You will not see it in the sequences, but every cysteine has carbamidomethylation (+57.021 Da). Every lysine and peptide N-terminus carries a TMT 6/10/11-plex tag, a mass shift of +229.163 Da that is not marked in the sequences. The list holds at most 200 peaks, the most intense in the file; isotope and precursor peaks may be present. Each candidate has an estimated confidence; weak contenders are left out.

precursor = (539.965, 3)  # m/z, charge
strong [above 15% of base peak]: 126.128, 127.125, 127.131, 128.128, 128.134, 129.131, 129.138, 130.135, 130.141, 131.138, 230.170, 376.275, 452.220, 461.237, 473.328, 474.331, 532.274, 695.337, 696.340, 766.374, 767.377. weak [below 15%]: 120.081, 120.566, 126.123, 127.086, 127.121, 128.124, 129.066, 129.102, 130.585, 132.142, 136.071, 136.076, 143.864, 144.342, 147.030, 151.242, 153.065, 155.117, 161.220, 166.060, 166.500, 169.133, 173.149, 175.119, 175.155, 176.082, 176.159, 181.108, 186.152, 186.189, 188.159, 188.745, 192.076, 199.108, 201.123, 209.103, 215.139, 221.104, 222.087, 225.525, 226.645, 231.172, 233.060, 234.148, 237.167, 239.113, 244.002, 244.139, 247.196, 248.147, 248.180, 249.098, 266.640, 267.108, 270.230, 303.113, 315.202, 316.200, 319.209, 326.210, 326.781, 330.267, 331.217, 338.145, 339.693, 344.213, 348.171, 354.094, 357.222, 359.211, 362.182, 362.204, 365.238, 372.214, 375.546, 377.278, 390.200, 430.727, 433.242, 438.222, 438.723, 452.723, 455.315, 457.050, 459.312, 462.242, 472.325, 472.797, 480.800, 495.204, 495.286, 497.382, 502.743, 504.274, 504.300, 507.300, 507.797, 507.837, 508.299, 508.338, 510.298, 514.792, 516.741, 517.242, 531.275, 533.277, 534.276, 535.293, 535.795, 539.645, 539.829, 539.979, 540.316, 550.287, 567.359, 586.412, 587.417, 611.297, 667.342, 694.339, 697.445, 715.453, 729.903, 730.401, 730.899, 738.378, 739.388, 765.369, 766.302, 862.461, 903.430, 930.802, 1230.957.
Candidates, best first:
* CAAYAHELPK, very strong
PTMs: only the fixed ones
Theoretical neutral mass: 1616.8750 Da
Explained intensity: 81%
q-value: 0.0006
Source protein: Large ribosomal subunit protein uL18 (RPL5, P46777)
Species: Homo sapiens
Measured neutral mass: 1616.873 Da
Peak assignments:
126.12  reporter ion
126.13  reporter ion
127.12  reporter ion
127.13  reporter ion
127.13  reporter ion
128.12  reporter ion
128.13  reporter ion
128.13  reporter ion
129.13  reporter ion
129.14  reporter ion
130.14  reporter ion
130.14  reporter ion
131.14  reporter ion
132.14  reporter ion M+1
136.08  imm Y
181.11  int(AH-CO)
209.10  int(AH)
230.17  cleaved tag
231.17  cleaved tag M+1
237.17  y2++
239.11  int(HE-CO)
249.10  int(HE-H2O)
267.11  int(HE)
338.15  int(AHE)
362.20  a1
376.28  y1
377.28  y1 M+1
390.20  b1
433.24  a2
452.22  b6++
452.72  b6++ M+1
455.32  y2-H2O
461.24  b2
462.24  b2 M+1
473.33  y2
474.33  y2 M+1
504.27  a3
516.74  b7++
517.24  b7++ M+1
532.27  b3
533.28  b3 M+1
534.28  b3 M+2
535.29  y7-NH3++
586.41  y3
587.42  y3 M+1
667.34  a4
695.34  b4
696.34  b4 M+1
697.45  y4-H2O
715.45  y4
738.38  a5
739.39  a5 M+1
766.37  b5
767.38  b5 M+1
903.43  b6

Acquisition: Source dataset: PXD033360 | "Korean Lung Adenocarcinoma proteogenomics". Species of origin: Homo sapiens. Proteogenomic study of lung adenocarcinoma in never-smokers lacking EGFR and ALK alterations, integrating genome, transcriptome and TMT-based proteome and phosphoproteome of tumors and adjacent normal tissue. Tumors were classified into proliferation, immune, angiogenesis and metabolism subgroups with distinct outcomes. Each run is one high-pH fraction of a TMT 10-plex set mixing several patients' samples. Recorded for this sample: material: lung tissue; clinical group: never-smoker lung adenocarcinoma without EGFR or ALK alteration; extract: tryptic peptides, high-pH reversed-phase fraction, global proteome; fraction: 16. Digestion: trypsin. Instrument used: Q Exactive. Fragmentation used: HCD.